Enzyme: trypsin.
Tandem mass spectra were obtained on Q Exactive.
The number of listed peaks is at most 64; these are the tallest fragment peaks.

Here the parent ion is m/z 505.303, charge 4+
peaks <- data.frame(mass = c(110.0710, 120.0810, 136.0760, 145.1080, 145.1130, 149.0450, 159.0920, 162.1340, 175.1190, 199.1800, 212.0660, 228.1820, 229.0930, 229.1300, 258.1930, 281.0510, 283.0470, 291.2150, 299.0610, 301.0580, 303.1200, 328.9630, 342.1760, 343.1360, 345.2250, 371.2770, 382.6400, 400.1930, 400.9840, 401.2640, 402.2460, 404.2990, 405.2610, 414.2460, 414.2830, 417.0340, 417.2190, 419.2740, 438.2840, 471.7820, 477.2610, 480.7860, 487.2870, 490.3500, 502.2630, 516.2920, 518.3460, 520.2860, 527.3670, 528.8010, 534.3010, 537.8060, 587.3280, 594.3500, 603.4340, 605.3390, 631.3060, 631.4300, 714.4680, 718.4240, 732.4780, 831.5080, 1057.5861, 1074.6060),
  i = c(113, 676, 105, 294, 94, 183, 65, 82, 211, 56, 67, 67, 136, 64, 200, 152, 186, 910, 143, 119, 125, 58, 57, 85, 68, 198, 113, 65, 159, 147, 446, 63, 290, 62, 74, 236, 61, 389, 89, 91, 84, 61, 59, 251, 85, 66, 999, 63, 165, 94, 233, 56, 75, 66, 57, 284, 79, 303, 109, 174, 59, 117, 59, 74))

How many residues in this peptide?
Peptide length = 15 residues.

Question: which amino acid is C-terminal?
Lysine, written K.

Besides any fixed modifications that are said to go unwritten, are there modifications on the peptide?
Yes; an iTRAQ 4-plex tag on the N-terminus and an iTRAQ 4-plex tag on K15.

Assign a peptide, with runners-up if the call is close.
[iTRAQ4plex]-IFLLTNNNLLLADQK[iTRAQ4plex]
ID confidence: almost certain

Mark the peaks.
518.3460 = b3, 291.2150 = y1, 120.0810 = imm(F), 402.2460 = y2-17, 419.2740 = y2, 631.4300 = b4, 145.1080 = tag ion, 405.2610 = b2, 605.3390 = y4, 490.3500 = a3, 534.3010 = y3, 258.1930 = b1, 718.4240 = y5, 401.2640 = y2-18, 229.0930 = internal NN, 831.5080 = y6, 714.4680 = b5-18, 343.1360 = internal NNN, 587.3280 = y4-18, 1074.6060 = b8, 516.2920 = y3-18, 732.4780 = b5, 1057.5861 = b8-17, 342.1760 = internal NNL, 603.4340 = a4

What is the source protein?
Unconventional myosin-Ib (Myo1b, P46735), residues 978 to 992.

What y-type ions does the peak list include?
y1, y2, y3, y4, y5 and y6.

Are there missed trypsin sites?
None present.

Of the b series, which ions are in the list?
b1, b2, b3, b4, b5 and b8.